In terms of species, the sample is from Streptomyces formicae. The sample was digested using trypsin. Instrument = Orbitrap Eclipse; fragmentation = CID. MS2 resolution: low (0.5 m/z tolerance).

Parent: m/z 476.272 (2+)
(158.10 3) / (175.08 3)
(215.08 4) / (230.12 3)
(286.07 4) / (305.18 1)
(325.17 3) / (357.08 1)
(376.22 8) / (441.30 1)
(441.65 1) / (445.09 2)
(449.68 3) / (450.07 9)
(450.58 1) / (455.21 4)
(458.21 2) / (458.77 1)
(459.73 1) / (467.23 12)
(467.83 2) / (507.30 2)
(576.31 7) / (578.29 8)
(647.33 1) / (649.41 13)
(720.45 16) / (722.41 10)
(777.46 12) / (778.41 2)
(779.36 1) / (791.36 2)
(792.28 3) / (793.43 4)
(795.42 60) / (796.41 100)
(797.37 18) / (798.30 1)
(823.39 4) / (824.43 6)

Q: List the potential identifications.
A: [+304.2071]-AMAAAGR - secure, 99%

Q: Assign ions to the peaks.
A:
- b5, 720.45
- b4, 649.41
- p-H2O²⁺, 467.23
- b6, 777.46
- b3, 578.29
- b1, 376.22
- y6, 576.31
- y2-NH3, 215.08
- y3-NH3, 286.07
- y1, 175.08
- y1-NH3, 158.10
- b2, 507.30
- b6 M+1, 778.41